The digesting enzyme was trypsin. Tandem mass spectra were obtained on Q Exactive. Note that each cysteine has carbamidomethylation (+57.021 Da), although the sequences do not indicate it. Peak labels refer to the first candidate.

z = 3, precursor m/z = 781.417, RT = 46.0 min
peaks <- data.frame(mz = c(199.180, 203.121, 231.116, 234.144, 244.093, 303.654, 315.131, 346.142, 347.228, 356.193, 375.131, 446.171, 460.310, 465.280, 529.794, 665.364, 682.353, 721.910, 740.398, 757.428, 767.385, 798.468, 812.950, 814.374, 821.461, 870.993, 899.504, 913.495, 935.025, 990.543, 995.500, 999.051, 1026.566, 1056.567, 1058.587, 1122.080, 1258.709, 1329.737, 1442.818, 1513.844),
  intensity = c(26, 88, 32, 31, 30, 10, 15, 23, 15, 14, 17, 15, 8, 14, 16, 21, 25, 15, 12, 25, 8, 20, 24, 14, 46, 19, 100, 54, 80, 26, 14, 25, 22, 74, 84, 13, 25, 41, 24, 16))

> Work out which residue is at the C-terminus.
Lysine (K).

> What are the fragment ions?
234.14	y2
347.23	y3
460.31	y4
1058.59	y9
529.79	y9++
1258.71	y11
1329.74	y12
665.36	y12++
1442.82	y13
721.91	y13++
1513.84	y14
757.43	y14++
821.46	y15++
870.99	y16++
899.50	y17++
935.03	y18++
999.05	y19++
1056.57	y20++
1122.08	y21++
231.12	b2
346.14	b3
812.95	y15-NH3++
990.54	y19-NH3++
995.50	b10-H2O
203.12	a2
244.09	internal-DQ
315.13	internal-DQA
356.19	internal-QAGV
375.13	internal-MDQ
446.17	internal-MDQA

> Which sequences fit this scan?
VMDQAGVQALASIPSREELLSK
Match probability: 0.99

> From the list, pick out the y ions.
y2, y3, y4, y9, y11, y12, y13, y14, y15, y16, y17, y18, y19, y20 and y21.

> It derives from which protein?
Large ribosomal subunit protein uL10 (rplJ, A0AB74D499, Burkholderia ubonensis), residues 116 to 137.

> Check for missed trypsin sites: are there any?
missed=1; after R16.

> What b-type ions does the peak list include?
b2 and b3.